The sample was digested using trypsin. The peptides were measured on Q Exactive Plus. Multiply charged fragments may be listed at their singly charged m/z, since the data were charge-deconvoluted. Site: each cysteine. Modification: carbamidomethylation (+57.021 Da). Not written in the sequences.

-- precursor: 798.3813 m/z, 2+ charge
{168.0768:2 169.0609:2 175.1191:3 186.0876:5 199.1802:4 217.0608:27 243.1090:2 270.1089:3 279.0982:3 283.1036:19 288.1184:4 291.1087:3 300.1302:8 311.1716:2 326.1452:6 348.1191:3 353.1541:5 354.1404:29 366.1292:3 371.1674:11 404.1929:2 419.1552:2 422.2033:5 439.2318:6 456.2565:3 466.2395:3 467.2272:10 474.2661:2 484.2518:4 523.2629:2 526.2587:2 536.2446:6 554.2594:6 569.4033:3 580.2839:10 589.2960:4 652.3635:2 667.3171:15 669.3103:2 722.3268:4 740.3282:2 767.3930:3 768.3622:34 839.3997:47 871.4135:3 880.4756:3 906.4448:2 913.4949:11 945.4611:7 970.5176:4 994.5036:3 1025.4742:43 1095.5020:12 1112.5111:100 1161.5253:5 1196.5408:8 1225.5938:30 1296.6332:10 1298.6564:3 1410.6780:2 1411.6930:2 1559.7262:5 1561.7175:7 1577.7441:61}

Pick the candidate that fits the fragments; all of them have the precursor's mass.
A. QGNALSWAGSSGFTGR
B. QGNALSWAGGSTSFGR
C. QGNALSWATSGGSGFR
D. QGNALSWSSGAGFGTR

C (QGNALSWATSGGSGFR). Totals of matched b and y ions: 12 for A, 13 for B, 16 for C and 11 for D.

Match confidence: 99%
Ion assignments: 175.1191: y1 | 466.2395: y4 | 523.2629: y5 | 580.2839: y6 | 667.3171: y7 | 768.3622: y8 | 839.3997: y9 | 1025.4742: y10 | 1112.5111: y11 | 1225.5938: y12 | 1296.6332: y13 | 1410.6780: y14 | 186.0876: b2 | 300.1302: b3 | 371.1674: b4 | 484.2518: b5 | 168.0768: b2-18 | 169.0609: b2-17 | 283.1036: b3-17 | 353.1541: b4-18 | 354.1404: b4-17 | 467.2272: b5-17 | 554.2594: b6-17 | 456.2565: a5 | 243.1090: internal-GNA | 1411.6930: y14 isotope